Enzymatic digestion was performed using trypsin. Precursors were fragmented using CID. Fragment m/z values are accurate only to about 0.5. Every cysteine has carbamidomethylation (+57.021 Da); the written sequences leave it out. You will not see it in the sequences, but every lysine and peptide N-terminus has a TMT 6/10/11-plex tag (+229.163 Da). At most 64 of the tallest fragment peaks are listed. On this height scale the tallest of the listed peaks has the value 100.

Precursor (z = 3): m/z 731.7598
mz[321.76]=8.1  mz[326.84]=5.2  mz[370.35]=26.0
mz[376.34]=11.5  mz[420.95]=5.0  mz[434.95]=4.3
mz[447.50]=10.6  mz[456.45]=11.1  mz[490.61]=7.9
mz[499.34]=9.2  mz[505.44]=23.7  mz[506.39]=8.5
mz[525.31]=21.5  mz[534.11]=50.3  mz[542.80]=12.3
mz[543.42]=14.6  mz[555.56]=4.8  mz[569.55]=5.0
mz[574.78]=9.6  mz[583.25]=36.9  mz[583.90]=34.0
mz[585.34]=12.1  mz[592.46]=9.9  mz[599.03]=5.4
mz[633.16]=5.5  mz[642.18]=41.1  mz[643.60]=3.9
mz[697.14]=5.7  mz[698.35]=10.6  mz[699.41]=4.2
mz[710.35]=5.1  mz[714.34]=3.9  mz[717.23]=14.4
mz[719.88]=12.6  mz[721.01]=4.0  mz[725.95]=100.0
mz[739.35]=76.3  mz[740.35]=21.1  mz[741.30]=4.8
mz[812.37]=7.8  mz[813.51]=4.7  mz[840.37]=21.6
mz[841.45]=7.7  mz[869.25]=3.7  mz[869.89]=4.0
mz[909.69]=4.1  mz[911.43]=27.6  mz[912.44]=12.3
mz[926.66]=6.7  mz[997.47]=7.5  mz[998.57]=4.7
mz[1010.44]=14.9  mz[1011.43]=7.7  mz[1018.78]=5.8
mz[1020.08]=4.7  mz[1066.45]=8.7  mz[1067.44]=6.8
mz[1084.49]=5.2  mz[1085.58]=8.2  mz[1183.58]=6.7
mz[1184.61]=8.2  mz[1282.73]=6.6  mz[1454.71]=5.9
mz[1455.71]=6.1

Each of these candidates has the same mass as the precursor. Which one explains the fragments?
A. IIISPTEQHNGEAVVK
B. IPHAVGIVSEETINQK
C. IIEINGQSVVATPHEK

IIEINGQSVVATPHEK (C). Tally of matched b and y ions: 8 for A, 2 for B and 23 for C.

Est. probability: 0.99
Ion assignments:
376.34	y1
505.44	y2
642.18	y3
321.76	y3^2+
739.35	y4
370.35	y4^2+
840.37	y5
420.95	y5^2+
911.43	y6
1010.44	y7
555.56	y8^2+
599.03	y9^2+
585.34	b3
698.35	b4
812.37	b5
997.47	b7
1084.49	b8
542.80	b8^2+
1183.58	b9
592.46	b9^2+
1282.73	b10
1454.71	b12
909.69	b15^2+
1066.45	b8-H2O
534.11	b8-H2O^2+
583.25	b9-H2O^2+
456.45	b2 or y6^2+
499.34	y12^3+ or b7^2+
725.95	precursor-H2O^3+
506.39	y2 isotope
699.41	b4 isotope
740.35	y4 isotope
813.51	b5 isotope
841.45	y5 isotope
912.44	y6 isotope
998.57	b7 isotope
1011.43	y7 isotope
1067.44	b8-H2O isotope
1455.71	b12 isotope